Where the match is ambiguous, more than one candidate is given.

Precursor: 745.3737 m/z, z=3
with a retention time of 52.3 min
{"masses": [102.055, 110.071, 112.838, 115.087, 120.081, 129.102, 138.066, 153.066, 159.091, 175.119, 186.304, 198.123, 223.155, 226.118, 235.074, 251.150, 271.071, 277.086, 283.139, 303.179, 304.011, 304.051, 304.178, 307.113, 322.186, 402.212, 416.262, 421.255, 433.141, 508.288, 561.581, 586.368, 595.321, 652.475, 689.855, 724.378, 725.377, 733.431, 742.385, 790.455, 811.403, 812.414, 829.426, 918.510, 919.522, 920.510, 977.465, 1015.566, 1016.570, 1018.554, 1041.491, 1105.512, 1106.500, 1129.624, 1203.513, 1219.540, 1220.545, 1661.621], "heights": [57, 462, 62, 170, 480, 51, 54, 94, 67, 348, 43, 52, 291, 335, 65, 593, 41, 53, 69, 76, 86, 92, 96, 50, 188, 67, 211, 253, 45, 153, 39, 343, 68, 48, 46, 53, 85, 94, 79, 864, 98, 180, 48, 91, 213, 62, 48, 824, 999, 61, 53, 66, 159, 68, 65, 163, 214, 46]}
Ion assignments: y1 +R = 175.119, y2 +Q = 303.179, y3 +L = 416.262, y5 +GL = 586.368, y6 +F = 733.431, y7 +G = 790.455, y8 +Q = 918.510, y9 +P = 1015.566, y10 +N = 1129.624, b2 +HL = 251.150, b3 +A = 322.186, b4 +V = 421.255, b5 +S = 508.288, b6 +S = 595.321, b7 +F = 742.385, b8 +S = 829.426, b10 +M(+15.99)E = 1105.512, b11 +N = 1219.540, b3-H2O = 304.178, b7-H2O = 724.378, b8-H2O = 811.403, a2 = 223.155, internal-PQ-CO = 198.123, internal-PQ = 226.118, internal-SM(+15.99) = 235.074, internal-M(+15.99)E = 277.086, internal-PQG = 283.139, immonium E = 102.055, immonium H = 110.071, immonium F = 120.081, y9 isotope = 1016.570, b11 isotope = 1220.545
Top hit: HLAVSSFSM(+15.99)ENPQGFGLLQR (prob. 0.99)
PTMs: oxidation on M9
Chemical formula: C98H152N28O30S
Precursor error: +1.9 ppm
Explained intensity: 79%
Bonds covered: 16 of 19
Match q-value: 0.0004
From protein: Glucans biosynthesis protein G (mdoG, P67556)
Measured neutral mass: 2233.099 Da
Order not fixed by the main ion series: H1-L2, M9-E10, G16-L17

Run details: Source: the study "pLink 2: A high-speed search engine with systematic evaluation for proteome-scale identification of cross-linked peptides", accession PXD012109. The biological material was derived from Escherichia coli. Benchmarking study for the cross-linked peptide search engine pLink 2 using 15N metabolically labeled datasets. This run belongs to the E. coli disulfide (SS) dataset: periplasmic proteins from unlabeled and 15N-labeled E. coli cells mixed 1:1, used to evaluate identification precision of native disulfide cross-links. Cleaved with trypsin. Instrument and fragmentation method: Q Exactive, HCD.